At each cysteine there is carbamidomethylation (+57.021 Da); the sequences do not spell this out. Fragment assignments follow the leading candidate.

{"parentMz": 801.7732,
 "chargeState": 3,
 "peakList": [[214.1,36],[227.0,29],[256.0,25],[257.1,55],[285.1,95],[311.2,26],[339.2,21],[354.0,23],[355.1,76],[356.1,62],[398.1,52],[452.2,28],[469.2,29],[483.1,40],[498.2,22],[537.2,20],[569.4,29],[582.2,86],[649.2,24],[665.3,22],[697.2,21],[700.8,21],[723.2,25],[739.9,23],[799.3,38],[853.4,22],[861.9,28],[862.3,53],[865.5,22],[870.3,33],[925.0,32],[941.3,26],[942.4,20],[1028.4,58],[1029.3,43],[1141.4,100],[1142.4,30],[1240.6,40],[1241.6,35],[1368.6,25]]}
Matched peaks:
  498.2 y4
  799.3 y6 +WD
  870.3 y7 +A
  941.3 y8 +A
  1028.4 y9 +S
  1141.4 y10 +I
  1240.6 y11 +V
  1368.6 y12 +Q
  862.3 y15^2 +PEQ
  214.1 b2 +VN
  285.1 b3 +A
  469.2 b5 +AI
  582.2 b11^2
  739.9 y13-18^2
  339.2 b4-17
  452.2 b5-17
  257.1 a3
  942.4 y8 M+1
  1029.3 y9 M+1
  1142.4 y10 M+1
  1241.6 y11 M+1
Ranking:
1) VNAAIVLPEQQVISAAWDHTIK | confident, 99%
Mods: none | Mass error: +0.8 ppm | Explained intensity: 60% | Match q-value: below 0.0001 | Stretches of unproven order: V1-N2, A4-I5, V6-L7, P8-Q10, W17-D18, H19-K22

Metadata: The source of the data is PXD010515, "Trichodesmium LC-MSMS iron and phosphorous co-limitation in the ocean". The sample was taken from Trichodesmium erythraeum IMS101. Recorded for this sample: strain: IMS101. Enzyme: trypsin. Measurements were performed with Orbitrap Fusion as the instrument. Expect fragment mass errors of up to 0.5 m/z.